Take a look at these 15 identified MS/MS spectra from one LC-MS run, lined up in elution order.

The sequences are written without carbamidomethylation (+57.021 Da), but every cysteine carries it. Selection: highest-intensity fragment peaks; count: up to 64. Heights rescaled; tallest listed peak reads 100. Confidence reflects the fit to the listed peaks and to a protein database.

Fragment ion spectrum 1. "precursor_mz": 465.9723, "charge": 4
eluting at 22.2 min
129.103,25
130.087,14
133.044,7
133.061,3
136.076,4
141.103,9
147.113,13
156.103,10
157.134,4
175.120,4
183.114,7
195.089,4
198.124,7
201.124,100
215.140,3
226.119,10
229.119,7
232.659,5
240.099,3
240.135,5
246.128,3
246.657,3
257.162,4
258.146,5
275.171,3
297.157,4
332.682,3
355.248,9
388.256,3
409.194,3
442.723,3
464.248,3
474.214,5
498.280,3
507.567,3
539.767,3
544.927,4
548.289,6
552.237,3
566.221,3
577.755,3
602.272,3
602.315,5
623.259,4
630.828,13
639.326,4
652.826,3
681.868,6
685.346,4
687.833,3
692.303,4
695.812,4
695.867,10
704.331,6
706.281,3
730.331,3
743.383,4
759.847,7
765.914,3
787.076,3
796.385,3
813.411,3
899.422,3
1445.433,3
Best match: DIPQAEEHQQHCLQK, probability 99%
Molecular formula: C77H121N25O27S
Precursor neutral mass: 1859.860 Da
Marked peaks: y1 at 147.113, y2 at 275.171, y3 at 388.256, y4 at 548.289, y5 at 685.346, y6 at 813.411, y8(2+) at 539.767, y11(2+) at 704.331, y13(3+) at 544.927, b2 at 229.119, y1-H2O at 129.103, y1-NH3 at 130.087, y2-H2O at 257.162, y2-NH3 at 258.146, y6-NH3 at 796.385, y11-NH3(2+) at 695.812, y12-NH3(2+) at 759.847, a2 at 201.124, int(PQ-CO) at 198.124, int(PQ) at 226.119, int(PQA) at 297.157, int(PQAEEH) at 692.303, imm C(cam) at 133.044

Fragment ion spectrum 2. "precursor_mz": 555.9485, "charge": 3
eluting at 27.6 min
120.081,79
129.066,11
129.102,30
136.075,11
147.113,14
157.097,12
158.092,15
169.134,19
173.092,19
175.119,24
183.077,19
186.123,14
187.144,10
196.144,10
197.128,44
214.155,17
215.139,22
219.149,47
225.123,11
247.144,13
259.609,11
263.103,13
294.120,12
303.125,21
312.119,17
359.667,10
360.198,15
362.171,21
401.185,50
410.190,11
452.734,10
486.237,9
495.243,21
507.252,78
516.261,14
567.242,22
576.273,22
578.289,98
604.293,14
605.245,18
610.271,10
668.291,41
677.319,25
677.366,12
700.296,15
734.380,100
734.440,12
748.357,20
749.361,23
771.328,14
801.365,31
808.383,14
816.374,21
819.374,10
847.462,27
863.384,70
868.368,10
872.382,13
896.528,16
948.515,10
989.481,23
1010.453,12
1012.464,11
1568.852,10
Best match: HADHGSLTLGVAGTSSR, probability 99%
Molecular formula: C68H112N24O25
Protein: E3 ubiquitin-protein ligase HUWE1 (huwe1, A0A8C4I1S7)
Precursor neutral mass: 1664.824 Da
Marked peaks: y1 at 175.119, y5 at 507.252, y6 at 578.289, y8 at 734.380, y9 at 847.462, y10 at 948.515, b5(2+) at 259.609, b6 at 605.245, b6(2+) at 303.125, b7(2+) at 359.667, b8 at 819.374, b8(2+) at 410.190, b10 at 989.481, b10(2+) at 495.243, y1-NH3 at 158.092, b6-H2O(2+) at 294.120, b8-H2O at 801.365, b8-H2O(2+) at 401.185, b10-H2O(2+) at 486.237, int(AG) at 129.066, int(GV-CO) at 129.102, int(GV) at 157.097, int(LT-CO) at 187.144, int(LT-H2O) at 197.128, int(LT) at 215.139

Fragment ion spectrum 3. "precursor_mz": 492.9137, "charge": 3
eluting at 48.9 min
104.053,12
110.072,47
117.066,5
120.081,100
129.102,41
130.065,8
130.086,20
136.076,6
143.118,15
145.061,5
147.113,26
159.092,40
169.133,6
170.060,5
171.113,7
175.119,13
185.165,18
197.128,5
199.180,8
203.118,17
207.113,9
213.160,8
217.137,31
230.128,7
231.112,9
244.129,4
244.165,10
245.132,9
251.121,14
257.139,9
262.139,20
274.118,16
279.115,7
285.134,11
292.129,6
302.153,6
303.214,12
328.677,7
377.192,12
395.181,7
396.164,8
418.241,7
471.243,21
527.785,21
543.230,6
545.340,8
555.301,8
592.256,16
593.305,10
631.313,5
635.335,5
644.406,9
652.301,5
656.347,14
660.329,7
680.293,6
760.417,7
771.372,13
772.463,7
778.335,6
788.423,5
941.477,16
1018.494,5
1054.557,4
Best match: GSFMLGLDTHDRK, probability 99%
Molecular formula: C63H101N19O20S
Protein: COP9 signalosome complex subunit 5 (COPS5, E6ZIP7)
Precursor neutral mass: 1475.719 Da
Marked peaks: y1 at 147.113, y2 at 303.214, y3 at 418.241, y4 at 555.301, y5 at 656.347, y5(2+) at 328.677, y6 at 771.372, y8 at 941.477, y8(2+) at 471.243, y9 at 1054.557, y9(2+) at 527.785, y10(2+) at 593.305, b2 at 145.061, b3 at 292.129, y1-H2O at 129.102, y1-NH3 at 130.086, b3-H2O at 274.118, a2 at 117.066, int(LG-CO) at 143.118, int(LG) at 171.113, int(ML-CO) at 217.137, int(ML) at 245.132, int(FM-CO) at 251.121, int(FM) at 279.115, int(MLG) at 302.153, imm M at 104.053, imm H at 110.072, imm F at 120.081

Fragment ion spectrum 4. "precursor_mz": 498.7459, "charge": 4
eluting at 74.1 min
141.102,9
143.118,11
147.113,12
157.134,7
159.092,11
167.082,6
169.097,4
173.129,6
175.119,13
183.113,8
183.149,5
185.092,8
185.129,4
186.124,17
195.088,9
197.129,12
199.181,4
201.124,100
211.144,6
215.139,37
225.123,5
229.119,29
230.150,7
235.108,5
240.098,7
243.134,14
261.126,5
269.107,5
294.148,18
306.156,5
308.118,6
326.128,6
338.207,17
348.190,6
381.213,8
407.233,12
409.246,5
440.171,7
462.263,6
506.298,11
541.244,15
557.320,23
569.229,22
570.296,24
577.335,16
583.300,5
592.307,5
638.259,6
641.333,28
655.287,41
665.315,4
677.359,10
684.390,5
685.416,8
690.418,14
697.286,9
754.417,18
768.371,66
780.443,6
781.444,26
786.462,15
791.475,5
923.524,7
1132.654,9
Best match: HGNWGSGLEMHTKPWVR, probability 90%
Molecular formula: C89H130N28O23S
Precursor neutral mass: 1990.954 Da
Marked peaks: y1 at 175.119, y4 at 557.320, y5 at 685.416, y6 at 786.462, y7 at 923.524, y7(2+) at 462.263, y9(2+) at 592.307, y11(2+) at 677.359, b2 at 195.088, y9-H2O(2+) at 583.300, imm W at 159.092

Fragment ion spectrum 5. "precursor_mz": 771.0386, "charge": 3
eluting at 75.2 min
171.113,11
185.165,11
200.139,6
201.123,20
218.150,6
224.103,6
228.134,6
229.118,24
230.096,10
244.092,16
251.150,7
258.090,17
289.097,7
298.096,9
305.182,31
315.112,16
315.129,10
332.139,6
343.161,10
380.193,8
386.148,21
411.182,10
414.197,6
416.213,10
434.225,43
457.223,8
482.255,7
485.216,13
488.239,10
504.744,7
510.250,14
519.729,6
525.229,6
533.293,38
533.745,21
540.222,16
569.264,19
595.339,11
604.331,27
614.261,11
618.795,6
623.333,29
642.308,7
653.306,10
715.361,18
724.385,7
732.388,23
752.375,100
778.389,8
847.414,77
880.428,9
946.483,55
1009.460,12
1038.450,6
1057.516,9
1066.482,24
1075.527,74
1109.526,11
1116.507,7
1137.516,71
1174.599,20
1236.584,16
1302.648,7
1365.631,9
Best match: VLCHLEPCGAVEVDQAVESAK, probability 99%
Molecular formula: C97H159N27O34S2
Precursor neutral mass: 2310.094 Da
Marked peaks: y2 at 218.150, y3 at 305.182, y4 at 434.225, y5 at 533.293, y6 at 604.331, y7 at 732.388, y8 at 847.414, y9 at 946.483, y10 at 1075.527, y11 at 1174.599, y13 at 1302.648, b4 at 510.250, b5 at 623.333, b6 at 752.375, b8 at 1009.460, b9 at 1066.482, b9(2+) at 533.745, b10 at 1137.516, b10(2+) at 569.264, b11 at 1236.584, b11(2+) at 618.795, b12 at 1365.631, y2-H2O at 200.139, y2-NH3 at 201.123, y4-H2O at 416.213, y7-NH3 at 715.361, y10-H2O at 1057.516, a2 at 185.165, a4 at 482.255, a5 at 595.339, a6 at 724.385, a10 at 1109.526, int(AV) at 171.113, int(GAV) at 228.134, int(VE) at 229.118, int(PC-CO) at 230.096, int(DQ) at 244.092, int(HL) at 251.150, int(PC) at 258.090, int(CGA) at 289.097, int(CH) at 298.096, int(PCG) at 315.112, int(DQA) at 315.129, int(VDQ) at 343.161, int(HLE) at 380.193, int(PCGA) at 386.148, int(LCH) at 411.182, int(VDQA) at 414.197, int(PCGAV) at 485.216, int(CHLE) at 540.222, int(PCGAVE) at 614.261

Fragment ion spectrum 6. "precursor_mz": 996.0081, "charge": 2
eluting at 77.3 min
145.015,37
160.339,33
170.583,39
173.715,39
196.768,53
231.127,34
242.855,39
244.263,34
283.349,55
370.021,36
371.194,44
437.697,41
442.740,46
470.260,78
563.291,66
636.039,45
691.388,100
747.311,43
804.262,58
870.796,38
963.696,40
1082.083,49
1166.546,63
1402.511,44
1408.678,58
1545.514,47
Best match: VLQEILETGDSDKPSGFR, probability 90%
Molecular formula: C86H139N23O31
Protein: PDZ and LIM domain 1 (elfin) (pdlim1, A0A8C4GL89)
Precursor neutral mass: 1990.002 Da
Marked peaks: y5 at 563.291, y6 at 691.388, y11 at 1166.546, y13 at 1408.678, b4 at 470.260, int(LQE) at 371.194

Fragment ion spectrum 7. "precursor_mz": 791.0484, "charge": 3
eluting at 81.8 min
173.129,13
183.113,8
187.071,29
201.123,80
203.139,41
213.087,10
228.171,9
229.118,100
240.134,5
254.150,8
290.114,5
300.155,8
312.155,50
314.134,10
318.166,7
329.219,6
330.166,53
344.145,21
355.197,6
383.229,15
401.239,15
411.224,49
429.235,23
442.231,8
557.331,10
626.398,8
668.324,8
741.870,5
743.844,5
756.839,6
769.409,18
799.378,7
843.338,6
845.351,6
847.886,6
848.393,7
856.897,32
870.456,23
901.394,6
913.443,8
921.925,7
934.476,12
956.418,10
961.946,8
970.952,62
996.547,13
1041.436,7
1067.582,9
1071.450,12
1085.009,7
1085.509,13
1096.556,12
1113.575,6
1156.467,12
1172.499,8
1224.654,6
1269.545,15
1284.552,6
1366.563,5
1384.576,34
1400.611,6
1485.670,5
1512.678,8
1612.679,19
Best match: VETVKPDTPEKEEDDIDIDAI, probability 99%
Molecular formula: C101H163N23O42
Protein: Eukaryotic translation initiation factor 5 (eif5, A0A8C4DTQ0)
Precursor neutral mass: 2370.123 Da
Marked peaks: y2 at 203.139, y3 at 318.166, b2 at 229.118, b3 at 330.166, b4 at 429.235, b5 at 557.331, b7 at 769.409, b8 at 870.456, b10 at 1096.556, b11 at 1224.654, b13(2+) at 741.870, b14(2+) at 799.378, b15(2+) at 856.897, b16(2+) at 913.443, b17(2+) at 970.952, b19(2+) at 1085.009, y3-H2O at 300.155, b3-H2O at 312.155, b4-H2O at 411.224, b15-H2O(2+) at 847.886, b17-H2O(2+) at 961.946, a2 at 201.123, a4 at 401.239, int(DA) at 187.071, int(PD) at 213.087, int(VK) at 228.171, int(PDT) at 314.134, int(TVK) at 329.219, int(DDI) at 344.145, int(PEK) at 355.197, int(KPDT) at 442.231, int(PDTPEK) at 668.324, b15-H2O(2+) isotope at 848.393, b19(2+) isotope at 1085.509

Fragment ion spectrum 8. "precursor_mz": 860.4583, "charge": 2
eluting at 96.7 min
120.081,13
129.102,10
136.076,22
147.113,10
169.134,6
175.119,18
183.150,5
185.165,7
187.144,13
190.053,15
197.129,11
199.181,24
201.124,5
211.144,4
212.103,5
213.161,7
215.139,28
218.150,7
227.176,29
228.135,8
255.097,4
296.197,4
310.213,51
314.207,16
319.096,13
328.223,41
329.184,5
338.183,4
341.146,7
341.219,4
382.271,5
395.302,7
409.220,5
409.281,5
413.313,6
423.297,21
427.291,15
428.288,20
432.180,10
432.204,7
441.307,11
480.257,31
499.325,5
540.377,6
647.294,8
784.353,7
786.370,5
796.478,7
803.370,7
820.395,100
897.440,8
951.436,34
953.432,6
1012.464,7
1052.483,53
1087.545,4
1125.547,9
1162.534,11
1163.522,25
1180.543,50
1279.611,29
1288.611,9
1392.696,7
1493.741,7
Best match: ILTLVQTMPQDAAYR, probability 99%
Molecular formula: C76H126N20O23S
Protein: NADH dehydrogenase [ubiquinone] 1 alpha subcomplex subunit 5 (A0A8C4GMK3)
Precursor neutral mass: 1718.902 Da
Marked peaks: y1 at 175.119, y2 at 338.183, y3 at 409.220, y4 at 480.257, y7 at 820.395, y8 at 951.436, y9 at 1052.483, y10 at 1180.543, y11 at 1279.611, y12 at 1392.696, y13 at 1493.741, b2 at 227.176, b3 at 328.223, b4 at 441.307, b5 at 540.377, y7-NH3 at 803.370, y10-H2O at 1162.534, y10-NH3 at 1163.522, b3-H2O at 310.213, b4-H2O at 423.297, a2 at 199.181, a4 at 413.313, int(LV-CO) at 185.165, int(LT-CO) at 187.144, int(LT-H2O) at 197.129, int(LV) at 213.161, int(LT) at 215.139, int(VQ) at 228.135, int(TLV-H2O) at 296.197, int(TLV) at 314.207, int(VQT) at 329.184, int(PQD) at 341.146, int(LVQ) at 341.219, int(LTLV) at 427.291, imm Y at 136.076

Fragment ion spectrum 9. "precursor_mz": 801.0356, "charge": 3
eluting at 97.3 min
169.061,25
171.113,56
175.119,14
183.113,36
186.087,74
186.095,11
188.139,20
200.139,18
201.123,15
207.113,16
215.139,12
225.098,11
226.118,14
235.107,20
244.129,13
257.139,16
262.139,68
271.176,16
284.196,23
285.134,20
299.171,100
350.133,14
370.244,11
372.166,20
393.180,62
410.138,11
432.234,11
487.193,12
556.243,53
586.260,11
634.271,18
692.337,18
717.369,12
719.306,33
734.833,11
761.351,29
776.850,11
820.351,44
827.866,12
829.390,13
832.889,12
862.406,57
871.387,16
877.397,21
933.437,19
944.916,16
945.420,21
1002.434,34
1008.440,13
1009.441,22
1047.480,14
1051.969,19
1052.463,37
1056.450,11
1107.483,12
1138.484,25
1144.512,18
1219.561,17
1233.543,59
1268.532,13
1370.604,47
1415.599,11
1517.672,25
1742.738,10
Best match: LGQVDFSHFHGENLTYYMDK, probability 99%
Molecular formula: C109H153N27O33S
Precursor neutral mass: 2400.085 Da
Marked peaks: y2 at 262.139, y3 at 393.180, y4 at 556.243, y5 at 719.306, y6 at 820.351, y7 at 933.437, y8 at 1047.480, y10 at 1233.543, y11 at 1370.604, y12 at 1517.672, y13(2+) at 827.866, y14(2+) at 871.387, y15(2+) at 944.916, y16(2+) at 1002.434, y17(2+) at 1051.969, y19(2+) at 1144.512, b2 at 171.113, b3 at 299.171, b13(2+) at 734.833, y2-H2O at 244.129, y18-NH3(2+) at 1107.483, b15-H2O(2+) at 832.889, a3 at 271.176, int(GQ) at 186.087, int(FS-CO) at 207.113, int(LT) at 215.139, int(SH) at 225.098, int(FS) at 235.107, int(HF-CO) at 257.139, int(HF) at 285.134, int(DFS) at 350.133, int(FSH) at 372.166, int(YMD) at 410.138, int(DFSH) at 487.193, y15(2+) isotope at 945.420, y17(2+) isotope at 1052.463

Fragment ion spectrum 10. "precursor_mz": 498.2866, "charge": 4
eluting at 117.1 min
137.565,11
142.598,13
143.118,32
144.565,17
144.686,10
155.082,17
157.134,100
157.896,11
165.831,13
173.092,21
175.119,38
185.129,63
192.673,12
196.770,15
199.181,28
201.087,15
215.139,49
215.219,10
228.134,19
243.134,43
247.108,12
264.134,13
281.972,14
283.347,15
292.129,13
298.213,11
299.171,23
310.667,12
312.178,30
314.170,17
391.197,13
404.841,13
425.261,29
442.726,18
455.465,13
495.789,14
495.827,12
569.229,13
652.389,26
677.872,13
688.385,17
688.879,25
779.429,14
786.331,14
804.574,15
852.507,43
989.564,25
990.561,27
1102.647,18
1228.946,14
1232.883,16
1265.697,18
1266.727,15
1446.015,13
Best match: ALLEAVQYLHSLNIIHR, probability 99%
Molecular formula: C91H148N26O24
Protein: phosphorylase kinase (phkg2, A0A8C4DN74)
Precursor neutral mass: 1989.117 Da
Marked peaks: y1 at 175.119, y2 at 312.178, y3 at 425.261, y5 at 652.389, y7 at 852.507, y8 at 989.564, y9 at 1102.647, b2 at 185.129, b3 at 298.213, y11-H2O(2+) at 688.385, y11-NH3(2+) at 688.879, a2 at 157.134, int(AVQ) at 299.171, int(LEA) at 314.170, int(VQY) at 391.197, y8 isotope at 990.561

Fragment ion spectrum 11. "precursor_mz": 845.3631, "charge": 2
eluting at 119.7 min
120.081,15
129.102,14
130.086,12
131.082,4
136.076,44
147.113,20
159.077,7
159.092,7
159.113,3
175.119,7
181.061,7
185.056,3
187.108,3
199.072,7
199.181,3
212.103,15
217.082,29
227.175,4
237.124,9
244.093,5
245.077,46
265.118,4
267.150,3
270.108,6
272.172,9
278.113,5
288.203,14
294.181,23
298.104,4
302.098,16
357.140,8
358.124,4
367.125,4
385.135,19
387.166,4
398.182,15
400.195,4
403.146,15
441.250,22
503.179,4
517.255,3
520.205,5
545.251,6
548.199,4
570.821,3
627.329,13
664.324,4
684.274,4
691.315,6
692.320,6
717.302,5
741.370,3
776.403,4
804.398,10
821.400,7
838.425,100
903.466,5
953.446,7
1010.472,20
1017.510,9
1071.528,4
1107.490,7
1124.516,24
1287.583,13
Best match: DEGTYNGDPNWFFK, probability 99%
Molecular formula: C78H100N18O25
Protein: Transgelin (tagln, A0A8P4GMC9)
Precursor neutral mass: 1688.712 Da
Marked peaks: y1 at 147.113, y2 at 294.181, y3 at 441.250, y4 at 627.329, y5 at 741.370, y6 at 838.425, y7 at 953.446, y8 at 1010.472, y9 at 1124.516, y10 at 1287.583, b2 at 245.077, b3 at 302.098, b4 at 403.146, y1-H2O at 129.102, y1-NH3 at 130.086, y6-NH3 at 821.400, y9-NH3 at 1107.490, b4-H2O at 385.135, b5-H2O at 548.199, a2 at 217.082, int(GT-CO) at 131.082, int(GT) at 159.077, int(PN) at 212.103, int(TY-CO) at 237.124, int(TY) at 265.118, int(GDP) at 270.108, int(YN) at 278.113, int(PNW) at 398.182, int(PNWF) at 545.251, int(PNWFF) at 692.320, imm F at 120.081, imm Y at 136.076, imm W at 159.092

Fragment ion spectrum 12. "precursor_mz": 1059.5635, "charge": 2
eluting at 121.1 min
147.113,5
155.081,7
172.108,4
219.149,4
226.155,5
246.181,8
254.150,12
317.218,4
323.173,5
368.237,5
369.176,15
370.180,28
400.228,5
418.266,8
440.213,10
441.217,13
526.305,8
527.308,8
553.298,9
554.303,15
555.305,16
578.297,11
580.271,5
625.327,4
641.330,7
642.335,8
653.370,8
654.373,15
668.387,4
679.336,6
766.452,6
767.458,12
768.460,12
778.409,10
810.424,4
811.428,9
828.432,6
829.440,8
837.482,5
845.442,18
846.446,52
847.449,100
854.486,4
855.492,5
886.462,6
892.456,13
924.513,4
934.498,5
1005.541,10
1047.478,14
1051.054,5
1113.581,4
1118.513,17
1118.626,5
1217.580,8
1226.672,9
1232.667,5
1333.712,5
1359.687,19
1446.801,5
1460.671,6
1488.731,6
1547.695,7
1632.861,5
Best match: KAQGTGELTNLLNSICTAVK, probability 99%
Molecular formula: C89H156N26O31S
Protein: Fructose-1,6-bisphosphatase 1 (fbp1b, A0A8C4GRA8)
Precursor neutral mass: 2117.112 Da
Marked peaks: y1 at 147.113, y2 at 246.181, y3 at 317.218, y4 at 418.266, y5 at 578.297, y7 at 778.409, y8 at 892.456, y9 at 1005.541, y10 at 1118.626, y11 at 1232.667, y12 at 1333.712, y13 at 1446.801, y15 at 1632.861, b9 at 886.462, b11 at 1113.581, b12 at 1226.672, p-NH3(2+) at 1051.054
Apparently also in the isolation window: GM[Oxidation]SLNLEPDNVGVVVFGNDK (2+, m/z 1060.52): y5 at 580.271, y6 at 679.336, y9 at 934.498, y13 at 1359.687, y14 at 1488.731

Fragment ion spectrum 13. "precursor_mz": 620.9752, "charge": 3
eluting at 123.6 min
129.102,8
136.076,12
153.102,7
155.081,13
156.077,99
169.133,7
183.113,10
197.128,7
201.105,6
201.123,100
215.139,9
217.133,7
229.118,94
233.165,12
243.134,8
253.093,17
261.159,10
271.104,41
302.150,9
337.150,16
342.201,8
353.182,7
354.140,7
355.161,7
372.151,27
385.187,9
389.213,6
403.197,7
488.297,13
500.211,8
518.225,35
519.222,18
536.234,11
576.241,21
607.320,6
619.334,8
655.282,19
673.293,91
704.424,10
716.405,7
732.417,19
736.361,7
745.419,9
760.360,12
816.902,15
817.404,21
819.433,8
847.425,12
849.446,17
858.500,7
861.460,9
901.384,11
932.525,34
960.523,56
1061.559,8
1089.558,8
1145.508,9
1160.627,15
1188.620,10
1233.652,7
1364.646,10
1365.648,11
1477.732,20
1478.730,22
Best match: VELFARPFPMPGFTDH, probability 99%
Molecular formula: C88H125N21O22S
Protein: glycine hydroxymethyltransferase (LOC127377667, A0A8C4H5R4)
Precursor neutral mass: 1859.904 Da
Marked peaks: y1 at 156.077, y2 at 271.104, y3 at 372.151, y4 at 519.222, y5 at 576.241, y6 at 673.293, y6(2+) at 337.150, y8 at 901.384, y10 at 1145.508, y13(2+) at 760.360, y14(2+) at 816.902, b2 at 229.118, b3 at 342.201, b6 at 716.405, b8 at 960.523, b10 at 1188.620, y2-H2O at 253.093, y3-H2O at 354.140, y6-H2O at 655.282, a2 at 201.123, a10 at 1160.627, int(PG) at 155.081, int(EL-CO) at 215.139, int(LF-CO) at 233.165, int(EL) at 243.134, int(LF) at 261.159, int(PGF) at 302.150, int(PGFT) at 403.197, int(LFAR) at 488.297, int(PGFTD) at 518.225, y14(2+) isotope at 817.404

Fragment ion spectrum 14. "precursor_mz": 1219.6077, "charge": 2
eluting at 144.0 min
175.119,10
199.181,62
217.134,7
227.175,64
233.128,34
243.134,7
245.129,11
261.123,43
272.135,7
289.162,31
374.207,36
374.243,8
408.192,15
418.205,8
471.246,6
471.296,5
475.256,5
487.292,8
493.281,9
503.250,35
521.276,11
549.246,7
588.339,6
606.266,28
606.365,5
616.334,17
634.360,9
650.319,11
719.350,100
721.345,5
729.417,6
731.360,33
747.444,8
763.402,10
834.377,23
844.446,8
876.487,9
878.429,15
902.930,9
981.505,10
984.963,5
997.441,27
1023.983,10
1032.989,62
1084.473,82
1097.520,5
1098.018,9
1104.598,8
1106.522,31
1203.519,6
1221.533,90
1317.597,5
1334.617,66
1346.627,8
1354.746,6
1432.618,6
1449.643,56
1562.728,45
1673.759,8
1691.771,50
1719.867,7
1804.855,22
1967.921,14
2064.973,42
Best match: LIFPYLELDLHSYDLGMENR, probability 99%
Molecular formula: C112H168N26O33S
Protein: Isocitrate dehydrogenase [NADP] (idh1, A0A8C4IYQ0)
Precursor neutral mass: 2437.201 Da
Marked peaks: y1 at 175.119, y2 at 289.162, y3 at 418.205, y4 at 549.246, y5 at 606.266, y6 at 719.350, y7 at 834.377, y8 at 997.441, y9 at 1084.473, y10 at 1221.533, y11 at 1334.617, y12 at 1449.643, y13 at 1562.728, y14 at 1691.771, y15 at 1804.855, y15(2+) at 902.930, y16 at 1967.921, y17 at 2064.973, y17(2+) at 1032.989, y18(2+) at 1106.522, b2 at 227.175, b3 at 374.243, b4 at 471.296, b5 at 634.360, b6 at 747.444, b7 at 876.487, b9 at 1104.598, b11 at 1354.746, b14 at 1719.867, y2-NH3 at 272.135, y10-H2O at 1203.519, y11-NH3 at 1317.597, y12-NH3 at 1432.618, y14-H2O at 1673.759, y17-H2O(2+) at 1023.983, y18-H2O(2+) at 1097.520, y18-NH3(2+) at 1098.018, a2 at 199.181, a5 at 606.365, int(FP-CO) at 217.134, int(PY-CO) at 233.128, int(LE) at 243.134, int(FP) at 245.129, int(PY) at 261.123, int(PYL) at 374.207, int(FPY) at 408.192, int(LELD) at 471.246, int(PYLE) at 503.250, int(IFPY) at 521.276, int(PYLEL) at 616.334, int(PYLELD) at 731.360

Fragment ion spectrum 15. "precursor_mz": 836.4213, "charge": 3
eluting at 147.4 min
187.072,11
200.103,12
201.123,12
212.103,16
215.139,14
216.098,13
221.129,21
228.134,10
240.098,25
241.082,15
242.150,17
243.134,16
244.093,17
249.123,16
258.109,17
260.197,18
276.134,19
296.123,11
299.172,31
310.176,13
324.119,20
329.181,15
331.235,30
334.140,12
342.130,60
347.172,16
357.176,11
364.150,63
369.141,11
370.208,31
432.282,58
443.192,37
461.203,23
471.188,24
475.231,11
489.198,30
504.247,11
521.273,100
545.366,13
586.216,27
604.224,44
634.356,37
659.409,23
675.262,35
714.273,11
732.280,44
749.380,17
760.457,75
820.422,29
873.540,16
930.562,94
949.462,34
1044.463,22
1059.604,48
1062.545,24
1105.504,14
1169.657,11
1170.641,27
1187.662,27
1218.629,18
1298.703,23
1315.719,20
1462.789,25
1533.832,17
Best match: STSSLESNLEGLAGVLEADLPNYK, probability 90%
Molecular formula: C108H175N27O41
Protein: MIF4G domain-containing protein (LOC127374963, A0A8C4EF64)
Precursor neutral mass: 2506.242 Da
Marked peaks: y2 at 310.176, y4 at 521.273, y5 at 634.356, y6 at 749.380, y7 at 820.422, y8 at 949.462, y8(2+) at 475.231, y9 at 1062.545, y11 at 1218.629, b11 at 1105.504, y4-NH3 at 504.247, b3-H2O at 258.109

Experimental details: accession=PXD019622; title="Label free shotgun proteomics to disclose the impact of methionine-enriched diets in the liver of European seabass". The sample was taken from Dicentrarchus labrax. Sample details: material: liver; time: 85 days of feeding. Proteolytic enzyme: trypsin. Instrument = Q Exactive.